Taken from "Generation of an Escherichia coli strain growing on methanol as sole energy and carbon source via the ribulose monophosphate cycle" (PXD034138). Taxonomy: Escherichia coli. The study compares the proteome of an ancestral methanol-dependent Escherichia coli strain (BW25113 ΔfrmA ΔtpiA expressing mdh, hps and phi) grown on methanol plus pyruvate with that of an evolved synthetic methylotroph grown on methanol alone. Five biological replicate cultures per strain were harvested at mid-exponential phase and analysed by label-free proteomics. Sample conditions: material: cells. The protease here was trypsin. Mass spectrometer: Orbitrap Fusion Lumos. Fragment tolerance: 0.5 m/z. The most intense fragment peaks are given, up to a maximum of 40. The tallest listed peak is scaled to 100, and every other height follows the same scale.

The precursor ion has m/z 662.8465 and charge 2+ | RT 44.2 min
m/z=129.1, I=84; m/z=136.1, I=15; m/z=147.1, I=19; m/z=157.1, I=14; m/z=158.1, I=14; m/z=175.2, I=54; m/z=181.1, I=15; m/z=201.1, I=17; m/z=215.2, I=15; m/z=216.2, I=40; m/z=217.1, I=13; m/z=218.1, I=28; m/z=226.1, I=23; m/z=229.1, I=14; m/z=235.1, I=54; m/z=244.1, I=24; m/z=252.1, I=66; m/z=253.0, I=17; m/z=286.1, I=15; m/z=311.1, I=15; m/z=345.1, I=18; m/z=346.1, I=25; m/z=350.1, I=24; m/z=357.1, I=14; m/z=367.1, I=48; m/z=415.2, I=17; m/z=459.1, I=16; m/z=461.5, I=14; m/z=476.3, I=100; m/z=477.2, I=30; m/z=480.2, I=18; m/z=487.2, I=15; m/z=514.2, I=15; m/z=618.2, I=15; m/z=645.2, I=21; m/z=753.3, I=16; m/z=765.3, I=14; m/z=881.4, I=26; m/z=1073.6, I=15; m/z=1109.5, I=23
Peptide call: NHDIADVVDKAK
Assignment confidence: 0.99
Mods: none
Backbone bonds with an ion: 7 of 11
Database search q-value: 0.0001
Protein: Tryptophan biosynthesis protein TrpCF (trpC, P00909)
Location: 314-325
Organism: Escherichia coli
Order not fixed by the main ion series: N1-H2, A5-V7, V8-D9
Annotated peaks:
y1-H2O+	129.1
y1+	147.1
y2-NH3+	201.1
y2+	218.1
b2-NH3+	235.1
b2+	252.1
y3+	346.1
b3-NH3+	350.1
b3+	367.1
b4+	480.2
b7+	765.3
y10+	1073.6